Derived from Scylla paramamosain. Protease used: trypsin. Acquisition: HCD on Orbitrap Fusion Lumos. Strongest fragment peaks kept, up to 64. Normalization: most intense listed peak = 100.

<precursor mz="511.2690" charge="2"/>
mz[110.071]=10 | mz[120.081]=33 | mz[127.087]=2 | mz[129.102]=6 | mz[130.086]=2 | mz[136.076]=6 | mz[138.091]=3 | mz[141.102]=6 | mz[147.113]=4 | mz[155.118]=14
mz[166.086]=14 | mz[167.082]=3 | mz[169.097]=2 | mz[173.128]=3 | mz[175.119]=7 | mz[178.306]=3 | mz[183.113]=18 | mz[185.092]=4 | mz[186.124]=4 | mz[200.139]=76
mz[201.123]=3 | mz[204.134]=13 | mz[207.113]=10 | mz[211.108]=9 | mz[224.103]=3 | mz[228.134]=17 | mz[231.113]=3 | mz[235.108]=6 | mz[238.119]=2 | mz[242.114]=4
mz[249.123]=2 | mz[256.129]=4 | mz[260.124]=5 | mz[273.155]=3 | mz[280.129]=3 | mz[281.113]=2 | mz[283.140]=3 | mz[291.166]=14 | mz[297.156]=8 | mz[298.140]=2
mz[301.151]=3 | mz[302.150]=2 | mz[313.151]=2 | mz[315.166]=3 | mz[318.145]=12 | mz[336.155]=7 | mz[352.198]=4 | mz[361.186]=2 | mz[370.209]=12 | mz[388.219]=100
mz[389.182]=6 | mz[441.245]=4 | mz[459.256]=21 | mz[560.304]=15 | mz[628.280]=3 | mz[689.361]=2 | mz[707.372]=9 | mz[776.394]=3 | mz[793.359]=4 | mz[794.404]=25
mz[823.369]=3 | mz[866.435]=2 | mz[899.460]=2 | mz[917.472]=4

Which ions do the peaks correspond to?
[(388.219, "y(4)"), (200.139, "a(2)"), (120.081, "imm F"), (794.404, "y(8)"), (459.256, "y(5)"), (183.113, "int. LS-H2O"), (228.134, "b(2)"), (560.304, "y(6)"), (291.166, "y(3)"), (204.134, "y(2)"), (370.209, "y(4)-H2O"), (318.145, "int. SFT-H2O"), (207.113, "int. SF-CO"), (707.372, "y(7)"), (211.108, "b(2)-NH3"), (297.156, "b(3)-H2O"), (336.155, "int. SFT"), (129.102, "y(1)-H2O"), (141.102, "int. AP-CO"), (235.108, "int. SF"), (256.129, "int. APS"), (186.124, "y(2)-H2O"), (147.113, "y(1)"), (242.114, "int. PSG"), (185.092, "int. PS"), (441.245, "y(5)-H2O"), (201.123, "int. LS"), (315.166, "b(3)"), (776.394, "y(8)-H2O"), (167.082, "int. PS-H2O"), (273.155, "y(3)-H2O"), (224.103, "int. PSG-H2O"), (231.113, "int. FT-H2O"), (173.128, "int. LS-CO"), (169.097, "int. AP"), (298.140, "b(3)-NH3"), (249.123, "int. FT"), (689.361, "y(7)-H2O"), (130.086, "y(1)-NH3"), (313.151, "int. APSG"), (238.119, "int. APS-H2O")]

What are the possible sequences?
NLSFTAPSGK - high, 99%

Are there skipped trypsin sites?
Zero.

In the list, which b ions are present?
b2 and b3.

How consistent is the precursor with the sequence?
The calculated value is m/z 511.2693, and the resulting error is -0.6 ppm.